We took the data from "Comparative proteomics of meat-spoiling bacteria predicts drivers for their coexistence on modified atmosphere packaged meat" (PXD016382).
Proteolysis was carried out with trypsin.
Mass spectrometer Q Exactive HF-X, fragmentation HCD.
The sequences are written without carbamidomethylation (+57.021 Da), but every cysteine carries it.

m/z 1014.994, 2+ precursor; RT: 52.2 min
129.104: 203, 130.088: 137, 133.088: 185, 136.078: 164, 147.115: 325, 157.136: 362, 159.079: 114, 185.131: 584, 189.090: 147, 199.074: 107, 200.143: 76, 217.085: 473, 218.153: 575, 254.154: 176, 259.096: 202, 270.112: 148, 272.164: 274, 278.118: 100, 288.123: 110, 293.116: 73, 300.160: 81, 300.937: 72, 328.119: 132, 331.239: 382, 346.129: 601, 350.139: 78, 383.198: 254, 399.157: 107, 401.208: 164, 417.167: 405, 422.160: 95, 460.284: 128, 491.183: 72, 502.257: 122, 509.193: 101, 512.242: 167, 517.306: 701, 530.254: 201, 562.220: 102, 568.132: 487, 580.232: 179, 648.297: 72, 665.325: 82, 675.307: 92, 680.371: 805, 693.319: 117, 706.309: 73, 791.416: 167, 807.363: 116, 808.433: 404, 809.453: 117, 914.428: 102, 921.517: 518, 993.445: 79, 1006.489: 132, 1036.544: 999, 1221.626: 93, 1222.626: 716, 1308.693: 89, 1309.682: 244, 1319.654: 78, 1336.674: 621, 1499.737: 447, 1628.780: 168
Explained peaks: y1-H2O (129.104), y1-NH3 (130.088), imm. Y (136.078), y1 (147.115), a2 (157.136), internal AS (159.079), b2 (185.131), internal SE-CO (189.090), internal SE-H2O (199.074), y2-H2O (200.143), internal SE (217.085), y2 (218.153), b3-H2O (254.154), internal EE (259.096), internal ASE-H2O (270.112), b3 (272.164), internal YN (278.118), internal ASE (288.123), internal EY (293.116), internal GEI (300.160), internal SEE-H2O (328.119), y3 (331.239), internal SEE (346.129), internal YGE (350.139), b4-H2O (383.198), b4 (401.208), internal ASEE (417.167), internal EEY (422.160), y4 (460.284), a5 (502.257), internal SEEY (509.193), b5-H2O (512.242), y5 (517.306), b5 (530.254), a6 (665.325), b6-H2O (675.307), y6 (680.371), b6 (693.319), b7 (807.363), y7 (808.433), y15-NH3²⁺ (914.428), y8 (921.517), b8 (993.445), p-NH3²⁺ (1006.489), y9 (1036.544), y10 (1222.626), y11-NH3 (1319.654), y11 (1336.674), y12 (1499.737), y13 (1628.780)
Best candidate: IASEEYNWDLQYGEIAK
Conf.: secure
Formula: C92H133N21O31
Calculated monoisotopic mass: 2027.9476 Da
Share of listed intensity explained: 87%
Cleavages seen: 15 of 16
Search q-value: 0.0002
Order taken from the database: I1-A2